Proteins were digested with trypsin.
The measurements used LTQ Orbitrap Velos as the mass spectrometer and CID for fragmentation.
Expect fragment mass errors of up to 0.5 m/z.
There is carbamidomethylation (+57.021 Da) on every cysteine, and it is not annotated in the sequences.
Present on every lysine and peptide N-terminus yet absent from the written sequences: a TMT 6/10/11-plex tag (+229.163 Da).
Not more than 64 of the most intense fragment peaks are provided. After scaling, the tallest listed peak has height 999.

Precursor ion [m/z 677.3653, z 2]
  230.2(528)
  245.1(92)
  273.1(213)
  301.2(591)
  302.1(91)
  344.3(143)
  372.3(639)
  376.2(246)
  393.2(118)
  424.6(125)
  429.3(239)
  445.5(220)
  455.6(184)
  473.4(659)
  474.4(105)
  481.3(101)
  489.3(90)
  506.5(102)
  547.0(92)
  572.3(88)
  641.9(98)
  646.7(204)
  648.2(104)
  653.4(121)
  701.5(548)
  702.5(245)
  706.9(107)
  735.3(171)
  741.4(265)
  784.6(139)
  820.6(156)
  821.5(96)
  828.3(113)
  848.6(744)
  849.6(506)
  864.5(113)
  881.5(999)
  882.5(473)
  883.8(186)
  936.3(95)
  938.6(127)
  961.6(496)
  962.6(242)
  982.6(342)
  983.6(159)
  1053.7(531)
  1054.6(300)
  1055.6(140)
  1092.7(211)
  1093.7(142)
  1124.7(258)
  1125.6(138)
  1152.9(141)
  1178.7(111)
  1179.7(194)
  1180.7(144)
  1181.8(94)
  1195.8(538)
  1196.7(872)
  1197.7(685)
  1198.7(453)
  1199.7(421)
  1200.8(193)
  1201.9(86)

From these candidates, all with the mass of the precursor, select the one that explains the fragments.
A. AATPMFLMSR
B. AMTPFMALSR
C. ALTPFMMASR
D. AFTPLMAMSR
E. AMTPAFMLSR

A

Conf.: confident, 99%
Ion assignments:
m/z 506.5: y4
m/z 653.4: y5
m/z 881.5: y7
m/z 982.6: y8
m/z 1053.7: y9
m/z 301.2: b1
m/z 372.3: b2
m/z 473.4: b3
m/z 701.5: b5
m/z 848.6: b6
m/z 961.6: b7
m/z 1092.7: b8
m/z 1179.7: b9
m/z 376.2: y3-NH3
m/z 864.5: y7-NH3
m/z 344.3: a2
m/z 445.5: a3
m/z 820.6: a6
m/z 393.2: y3 or y6++
m/z 474.4: b3 13C
m/z 702.5: b5 13C
m/z 849.6: b6 13C
m/z 882.5: y7 13C
m/z 962.6: b7 13C
m/z 983.6: y8 13C
m/z 1054.6: y9 13C
m/z 1093.7: b8 13C
m/z 1180.7: b9 13C